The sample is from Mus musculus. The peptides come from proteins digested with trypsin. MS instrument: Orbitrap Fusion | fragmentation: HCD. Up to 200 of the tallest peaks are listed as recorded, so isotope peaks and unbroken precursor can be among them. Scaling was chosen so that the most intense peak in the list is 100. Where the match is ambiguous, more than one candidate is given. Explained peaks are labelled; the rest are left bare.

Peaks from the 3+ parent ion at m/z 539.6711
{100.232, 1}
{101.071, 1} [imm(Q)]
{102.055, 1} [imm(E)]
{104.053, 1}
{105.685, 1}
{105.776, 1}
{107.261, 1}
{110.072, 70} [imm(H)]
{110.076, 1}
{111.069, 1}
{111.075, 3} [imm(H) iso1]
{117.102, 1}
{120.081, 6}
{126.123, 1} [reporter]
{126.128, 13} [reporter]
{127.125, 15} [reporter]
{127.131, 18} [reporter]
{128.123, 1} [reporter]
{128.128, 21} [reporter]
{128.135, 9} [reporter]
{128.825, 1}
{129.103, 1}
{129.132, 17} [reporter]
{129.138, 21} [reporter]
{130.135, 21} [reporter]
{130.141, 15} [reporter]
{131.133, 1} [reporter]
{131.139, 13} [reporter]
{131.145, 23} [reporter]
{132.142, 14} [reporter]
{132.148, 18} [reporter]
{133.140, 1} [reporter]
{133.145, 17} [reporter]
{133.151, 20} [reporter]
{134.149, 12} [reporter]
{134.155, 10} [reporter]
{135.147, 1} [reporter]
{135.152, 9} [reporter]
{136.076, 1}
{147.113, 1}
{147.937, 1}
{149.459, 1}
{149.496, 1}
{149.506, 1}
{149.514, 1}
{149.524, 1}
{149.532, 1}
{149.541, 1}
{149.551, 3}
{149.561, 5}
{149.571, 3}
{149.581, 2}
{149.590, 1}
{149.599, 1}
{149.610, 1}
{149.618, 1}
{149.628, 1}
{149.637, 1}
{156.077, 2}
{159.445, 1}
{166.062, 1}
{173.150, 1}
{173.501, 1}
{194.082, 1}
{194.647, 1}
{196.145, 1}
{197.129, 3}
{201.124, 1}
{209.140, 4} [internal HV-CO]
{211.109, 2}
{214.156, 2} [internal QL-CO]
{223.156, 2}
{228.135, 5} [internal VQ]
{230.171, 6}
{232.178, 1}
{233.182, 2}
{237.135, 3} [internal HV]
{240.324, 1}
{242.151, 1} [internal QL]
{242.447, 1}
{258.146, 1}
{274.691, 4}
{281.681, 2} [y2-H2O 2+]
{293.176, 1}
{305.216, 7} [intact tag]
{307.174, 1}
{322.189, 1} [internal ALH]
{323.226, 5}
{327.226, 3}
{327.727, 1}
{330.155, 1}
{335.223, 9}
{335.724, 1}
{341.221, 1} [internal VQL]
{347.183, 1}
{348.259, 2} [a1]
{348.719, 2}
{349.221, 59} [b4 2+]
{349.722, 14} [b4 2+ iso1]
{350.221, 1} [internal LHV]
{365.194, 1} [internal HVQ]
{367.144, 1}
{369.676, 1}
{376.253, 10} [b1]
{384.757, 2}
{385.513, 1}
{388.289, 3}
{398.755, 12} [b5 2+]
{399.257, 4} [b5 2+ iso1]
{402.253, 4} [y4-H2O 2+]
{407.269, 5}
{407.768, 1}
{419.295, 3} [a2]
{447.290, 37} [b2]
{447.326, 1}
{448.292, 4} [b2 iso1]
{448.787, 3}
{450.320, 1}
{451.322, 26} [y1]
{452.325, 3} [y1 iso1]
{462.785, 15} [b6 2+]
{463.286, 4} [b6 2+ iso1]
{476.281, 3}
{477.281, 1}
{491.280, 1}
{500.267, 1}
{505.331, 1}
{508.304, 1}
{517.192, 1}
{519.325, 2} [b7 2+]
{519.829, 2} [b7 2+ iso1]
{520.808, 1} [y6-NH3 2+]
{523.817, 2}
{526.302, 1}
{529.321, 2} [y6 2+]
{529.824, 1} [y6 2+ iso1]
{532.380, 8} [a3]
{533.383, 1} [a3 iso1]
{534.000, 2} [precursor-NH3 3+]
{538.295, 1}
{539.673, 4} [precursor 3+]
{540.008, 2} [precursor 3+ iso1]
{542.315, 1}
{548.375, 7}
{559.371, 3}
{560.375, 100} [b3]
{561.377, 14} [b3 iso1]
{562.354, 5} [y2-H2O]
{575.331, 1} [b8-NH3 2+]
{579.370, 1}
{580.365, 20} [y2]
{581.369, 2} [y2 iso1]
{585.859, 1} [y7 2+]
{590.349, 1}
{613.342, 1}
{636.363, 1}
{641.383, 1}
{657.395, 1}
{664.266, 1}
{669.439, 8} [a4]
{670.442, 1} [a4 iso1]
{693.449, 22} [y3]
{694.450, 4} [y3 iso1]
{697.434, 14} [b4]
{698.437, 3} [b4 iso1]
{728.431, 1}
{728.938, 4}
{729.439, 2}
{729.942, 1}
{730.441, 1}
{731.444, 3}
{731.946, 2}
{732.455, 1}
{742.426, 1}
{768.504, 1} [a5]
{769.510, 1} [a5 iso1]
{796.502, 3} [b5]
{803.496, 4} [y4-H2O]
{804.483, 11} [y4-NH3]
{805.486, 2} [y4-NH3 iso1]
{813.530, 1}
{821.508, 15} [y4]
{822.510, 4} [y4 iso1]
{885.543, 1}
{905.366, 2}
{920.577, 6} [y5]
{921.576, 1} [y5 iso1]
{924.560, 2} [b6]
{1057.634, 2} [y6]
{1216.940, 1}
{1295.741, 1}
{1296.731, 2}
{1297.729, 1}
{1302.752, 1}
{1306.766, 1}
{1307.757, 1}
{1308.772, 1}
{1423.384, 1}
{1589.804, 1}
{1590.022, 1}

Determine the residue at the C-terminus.
Lysine, written K.

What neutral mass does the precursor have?
Computed: 1615.991 Da. Method: (m/z − 1.00728) × 3.

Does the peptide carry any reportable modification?
Yes, the peptide has a TMTpro tag on the N-terminus and a TMTpro tag on K9.

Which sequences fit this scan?
(+304.21)-AALHVQLEK(+304.21), probability 0.99